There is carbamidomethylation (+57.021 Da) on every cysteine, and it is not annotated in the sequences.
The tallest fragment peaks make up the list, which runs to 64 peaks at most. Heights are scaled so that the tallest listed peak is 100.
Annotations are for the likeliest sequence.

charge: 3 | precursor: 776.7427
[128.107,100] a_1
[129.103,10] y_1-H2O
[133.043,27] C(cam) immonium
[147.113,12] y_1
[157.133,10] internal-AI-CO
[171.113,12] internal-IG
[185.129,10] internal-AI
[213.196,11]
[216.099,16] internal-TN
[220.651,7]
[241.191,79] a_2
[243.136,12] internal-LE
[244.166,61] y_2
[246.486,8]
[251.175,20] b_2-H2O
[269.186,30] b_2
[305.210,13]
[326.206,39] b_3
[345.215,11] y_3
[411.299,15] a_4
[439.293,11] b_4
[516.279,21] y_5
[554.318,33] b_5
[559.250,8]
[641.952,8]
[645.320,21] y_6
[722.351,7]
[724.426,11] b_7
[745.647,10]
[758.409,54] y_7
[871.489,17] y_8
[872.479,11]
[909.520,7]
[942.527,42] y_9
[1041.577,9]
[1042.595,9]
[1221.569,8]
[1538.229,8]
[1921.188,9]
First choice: [+42.0106]-IIGIDLGTTNSCVAILEGNTPK, fairly confident
PTMs: acetylation on the N-terminus; Chemical formula: C100H170N26O35S; Precursor error: +0.9 ppm; Explained intensity: 83%; Bonds covered: 13 of 21; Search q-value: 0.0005; Taxon: Cupriavidus necator; Neutral mass: 2327.206 Da; Stretches of unproven order: I1-I2, L6-G7, T8-V13, G18-N19

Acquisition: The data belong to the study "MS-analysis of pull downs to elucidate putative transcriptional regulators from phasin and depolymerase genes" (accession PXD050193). In terms of species, the sample is from Cupriavidus necator H16. Sample conditions: strain: Re2058/pCB113 (derived from H16); material: promoter pull-down eluate from crude protein extract; medium: mineral salts medium with canola oil and urea; treatment: promoter DNA pull-down. The peptides come from proteins digested with trypsin. Note that the instrument was Q Exactive HF. Multiply charged fragments may be listed at their singly charged m/z, since the data were charge-deconvoluted.